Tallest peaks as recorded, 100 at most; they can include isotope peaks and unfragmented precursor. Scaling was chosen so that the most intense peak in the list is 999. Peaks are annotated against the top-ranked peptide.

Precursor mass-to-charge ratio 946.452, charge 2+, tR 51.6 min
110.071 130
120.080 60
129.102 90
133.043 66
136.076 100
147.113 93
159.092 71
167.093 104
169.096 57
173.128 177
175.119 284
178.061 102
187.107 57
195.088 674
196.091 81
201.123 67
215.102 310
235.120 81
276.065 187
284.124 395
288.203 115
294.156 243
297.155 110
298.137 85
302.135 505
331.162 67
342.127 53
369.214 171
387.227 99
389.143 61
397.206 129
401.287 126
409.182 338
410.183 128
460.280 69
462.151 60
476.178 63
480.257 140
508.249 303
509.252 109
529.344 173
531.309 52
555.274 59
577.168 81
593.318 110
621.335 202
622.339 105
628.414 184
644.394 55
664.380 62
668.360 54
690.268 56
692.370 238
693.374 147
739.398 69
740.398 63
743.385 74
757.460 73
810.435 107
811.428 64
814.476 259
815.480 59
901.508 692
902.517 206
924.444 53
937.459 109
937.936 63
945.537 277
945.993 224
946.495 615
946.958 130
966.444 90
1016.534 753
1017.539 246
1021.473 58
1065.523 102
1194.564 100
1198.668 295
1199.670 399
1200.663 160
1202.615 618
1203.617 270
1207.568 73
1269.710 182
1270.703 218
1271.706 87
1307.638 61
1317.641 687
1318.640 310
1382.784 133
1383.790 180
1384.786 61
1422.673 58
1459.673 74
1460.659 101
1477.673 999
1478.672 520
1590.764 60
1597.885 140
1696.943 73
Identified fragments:
175.119,y(1) +R
288.203,y(2) +L
401.287,y(3) +L
529.344,y(4) +Q
628.414,y(5) +V
757.460,y(6) +E
814.476,y(7) +G
901.508,y(8) +S
1016.534,y(9) +D
1202.615,y(10) +W
1317.641,y(11) +D
1477.673,y(12) +C(+57.02)
1590.764,y(13) +I
215.102,b(2) +VD
302.135,b(3) +S
690.268,b(6) +IC(+57.02)D
1459.673,y(12)-H2O
1460.659,y(12)-NH3
284.124,b(3)-H2O
397.206,b(4)-H2O
187.107,a(2)
937.936,precursor-NH3++
173.128,int SI-CO
201.123,int SI
276.065,int C(+57.02)D
389.143,int WDS
476.178,int DSIC(+57.02)
577.168,int C(+57.02)DWD
133.043,Imm-C(cam)
159.092,Imm-W
815.480,y(7) M+1
902.517,y(8) M+1
1017.539,y(9) M+1
1203.617,y(10) M+1
1318.640,y(11) M+1
1478.672,y(12) M+1
Proposed peptide: VDSIC(+57.02)DWDSGEVQLLR
Reliability: high, 99%
PTMs: carbamidomethylation on C5
Formula: C80H126N22O29S
Matched intensity: 51%
Backbone bonds with an ion: 14 of 15
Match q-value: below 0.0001
Protein match: Envoplakin (EVPL, E1B9N6)
Position in protein: 418-433
Taxon: Bos taurus
Measured neutral mass: 1890.889 Da

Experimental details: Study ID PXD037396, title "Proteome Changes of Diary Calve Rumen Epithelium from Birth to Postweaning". Origin (species): Bos taurus. The sample: strain: Holstein; material: rumen epithelium. Enzyme used for proteolysis: trypsin. Spectra from Q Exactive HF, fragmentation method HCD.